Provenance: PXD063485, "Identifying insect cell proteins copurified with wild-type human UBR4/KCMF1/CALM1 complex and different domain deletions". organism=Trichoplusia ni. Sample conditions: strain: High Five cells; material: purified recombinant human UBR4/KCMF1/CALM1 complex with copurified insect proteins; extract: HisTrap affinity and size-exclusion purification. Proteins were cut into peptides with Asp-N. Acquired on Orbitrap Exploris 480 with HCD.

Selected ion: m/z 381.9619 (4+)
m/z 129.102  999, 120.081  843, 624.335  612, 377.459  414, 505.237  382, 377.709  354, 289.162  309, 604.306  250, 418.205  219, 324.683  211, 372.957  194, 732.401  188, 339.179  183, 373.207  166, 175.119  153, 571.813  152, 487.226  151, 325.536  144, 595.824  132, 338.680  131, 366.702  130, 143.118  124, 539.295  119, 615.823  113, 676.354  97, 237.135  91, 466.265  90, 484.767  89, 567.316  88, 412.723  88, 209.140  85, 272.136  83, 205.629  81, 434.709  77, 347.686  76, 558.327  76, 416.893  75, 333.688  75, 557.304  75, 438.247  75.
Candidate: EARVTHVKVSENR
Posterior probability: 99%
Runners-up: none
Modifications: none
Chemical formula: C63H109N23O21
Calculated mass: 1523.8168 Da
Bonds covered: 8 of 12
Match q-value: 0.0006
From protein: Uncharacterized protein LOC113496134 (LOC113496134, A0A7E5VRY9)
Measured neutral mass: 1523.818 Da
Order not shown by the fragments: E1-T5
Peaks accounted for: y1 (175.12) | int(HV-CO) (209.14) | int(HV) (237.14) | y2-NH3 (272.14) | y2 (289.16) | b6-H2O++ (338.68) | b3-H2O (339.18) | b6++ (347.69) | y6++ (366.70) | precursor-H2O++++ (377.46) | precursor-NH3++++ (377.71) | y3 (418.21) | b4-H2O (438.25) | y8++ (484.77) | y4-H2O (487.23) | y4 (505.24) | b5-H2O (539.30) | b5 (557.30) | y5 (604.31) | b6-H2O (676.35) | y6 (732.40)